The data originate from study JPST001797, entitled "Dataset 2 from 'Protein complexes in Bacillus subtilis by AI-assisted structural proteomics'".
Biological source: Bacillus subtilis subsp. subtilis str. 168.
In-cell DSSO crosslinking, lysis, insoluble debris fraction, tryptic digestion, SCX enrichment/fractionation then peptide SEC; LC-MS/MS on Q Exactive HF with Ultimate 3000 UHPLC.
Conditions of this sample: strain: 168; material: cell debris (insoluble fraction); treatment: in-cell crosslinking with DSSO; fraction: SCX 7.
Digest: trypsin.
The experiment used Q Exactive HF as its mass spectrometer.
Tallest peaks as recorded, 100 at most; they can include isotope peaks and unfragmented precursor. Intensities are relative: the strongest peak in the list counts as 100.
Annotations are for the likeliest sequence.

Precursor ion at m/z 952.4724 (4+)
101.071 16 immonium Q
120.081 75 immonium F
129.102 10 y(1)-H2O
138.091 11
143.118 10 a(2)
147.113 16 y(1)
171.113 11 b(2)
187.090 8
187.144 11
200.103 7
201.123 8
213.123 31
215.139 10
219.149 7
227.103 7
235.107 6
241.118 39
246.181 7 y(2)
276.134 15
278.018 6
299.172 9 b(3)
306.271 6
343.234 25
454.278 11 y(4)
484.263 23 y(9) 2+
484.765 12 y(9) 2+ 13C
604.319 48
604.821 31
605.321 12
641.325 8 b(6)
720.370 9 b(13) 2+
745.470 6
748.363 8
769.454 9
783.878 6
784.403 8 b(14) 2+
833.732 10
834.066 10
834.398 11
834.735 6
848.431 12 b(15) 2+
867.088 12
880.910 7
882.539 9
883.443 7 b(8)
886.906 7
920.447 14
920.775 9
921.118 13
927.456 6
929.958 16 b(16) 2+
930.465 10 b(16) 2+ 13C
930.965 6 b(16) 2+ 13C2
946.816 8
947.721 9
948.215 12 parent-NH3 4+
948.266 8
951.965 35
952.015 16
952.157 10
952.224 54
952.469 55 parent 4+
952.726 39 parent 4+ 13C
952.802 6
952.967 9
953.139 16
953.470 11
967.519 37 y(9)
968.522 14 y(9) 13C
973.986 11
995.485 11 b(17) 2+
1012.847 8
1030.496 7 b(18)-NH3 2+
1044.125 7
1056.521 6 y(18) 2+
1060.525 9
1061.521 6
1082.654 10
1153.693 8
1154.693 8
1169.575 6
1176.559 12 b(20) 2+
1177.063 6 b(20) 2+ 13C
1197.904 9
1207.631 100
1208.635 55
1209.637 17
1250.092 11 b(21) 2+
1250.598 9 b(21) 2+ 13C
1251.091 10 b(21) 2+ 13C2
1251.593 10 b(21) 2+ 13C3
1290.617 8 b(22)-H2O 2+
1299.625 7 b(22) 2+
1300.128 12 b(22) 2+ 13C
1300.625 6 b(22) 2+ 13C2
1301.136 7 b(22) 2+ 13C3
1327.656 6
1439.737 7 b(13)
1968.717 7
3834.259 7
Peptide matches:
- VAQNDIEIDKEALQQYMSFQFVP[Oxidation]EPSTLDAHVK [probable]
- VAQNDIEIDKEALQQYM[Oxidation]SFQFVPEPSTLDAHVK [unlikely]
Same sequence; the site is what is uncertain.
Formula: C169H260N42O56S | Mass error: +2.5 ppm | Share of listed intensity explained: 39% | Protein match: Asparagine synthetase [glutamine-hydrolyzing] 1 (asnB, P54420) | Protein positions: 169-201